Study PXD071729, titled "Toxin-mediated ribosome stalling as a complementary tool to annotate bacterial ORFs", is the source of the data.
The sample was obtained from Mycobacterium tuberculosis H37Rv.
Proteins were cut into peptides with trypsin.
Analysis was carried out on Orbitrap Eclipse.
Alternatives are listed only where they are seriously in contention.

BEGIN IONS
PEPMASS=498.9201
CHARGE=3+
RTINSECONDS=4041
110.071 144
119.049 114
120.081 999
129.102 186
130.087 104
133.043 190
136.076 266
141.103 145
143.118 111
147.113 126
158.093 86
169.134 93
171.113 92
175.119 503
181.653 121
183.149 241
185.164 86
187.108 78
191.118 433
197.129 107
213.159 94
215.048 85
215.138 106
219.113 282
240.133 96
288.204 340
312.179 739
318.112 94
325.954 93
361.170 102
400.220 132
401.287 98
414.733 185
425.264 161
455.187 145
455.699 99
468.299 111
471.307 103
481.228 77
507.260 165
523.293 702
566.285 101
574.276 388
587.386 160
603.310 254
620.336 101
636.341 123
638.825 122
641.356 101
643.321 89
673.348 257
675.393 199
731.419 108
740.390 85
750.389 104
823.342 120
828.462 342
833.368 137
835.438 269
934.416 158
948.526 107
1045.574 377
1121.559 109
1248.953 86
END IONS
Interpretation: FAAC[+57.0215]PIC[+57.0215]HLHLR [firm]
Modified residues: carbamidomethylation on C4 and carbamidomethylation on C7; Formula: C66H103N21O15S2; Calculated monoisotopic mass: 1493.7384 Da; Mass error: +0.1 ppm; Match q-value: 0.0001; Protein's organism: Mycobacterium tuberculosis; Precursor neutral mass: 1493.738 Da; Residues whose order the peaks leave open: F1-A2, C7-L9
Peak labels: 110.071 (Imm-H) | 120.081 (Imm-F) | 133.043 (Imm-C(cam)) | 158.093 (y1-NH3+) | 175.119 (y1+) | 191.118 (a2+) | 219.113 (b2+) | 288.204 (y2+) | 425.264 (y3+) | 523.293 (y8++) | 603.310 (y9++) | 638.825 (y10++) | 835.438 (y6+) | 948.526 (y7+) | 1045.574 (y8+)